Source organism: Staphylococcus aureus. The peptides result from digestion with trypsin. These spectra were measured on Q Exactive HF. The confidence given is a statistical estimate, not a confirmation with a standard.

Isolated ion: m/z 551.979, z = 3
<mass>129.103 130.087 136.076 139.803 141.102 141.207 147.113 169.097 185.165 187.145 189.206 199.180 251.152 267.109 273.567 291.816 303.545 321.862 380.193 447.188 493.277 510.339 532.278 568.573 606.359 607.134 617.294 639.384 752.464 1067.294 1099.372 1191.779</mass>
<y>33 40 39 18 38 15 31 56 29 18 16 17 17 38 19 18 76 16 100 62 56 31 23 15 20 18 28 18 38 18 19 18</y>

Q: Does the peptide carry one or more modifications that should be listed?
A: No, none.

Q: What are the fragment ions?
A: 129.103 y(1)-H2O, 130.087 y(1)-NH3, 136.076 imm(Y), 141.102 a(2), 147.113 y(1), 169.097 b(2), 187.145 y(3)++, 380.193 internal-IEH, 447.188 b(4), 493.277 internal-LIEH, 510.339 y(4), 617.294 b(6), 639.384 y(5), 752.464 y(6)

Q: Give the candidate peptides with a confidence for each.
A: PAYDLGATLIEHIIK
Estimated probability: 0.99

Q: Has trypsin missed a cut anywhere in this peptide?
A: None were missed.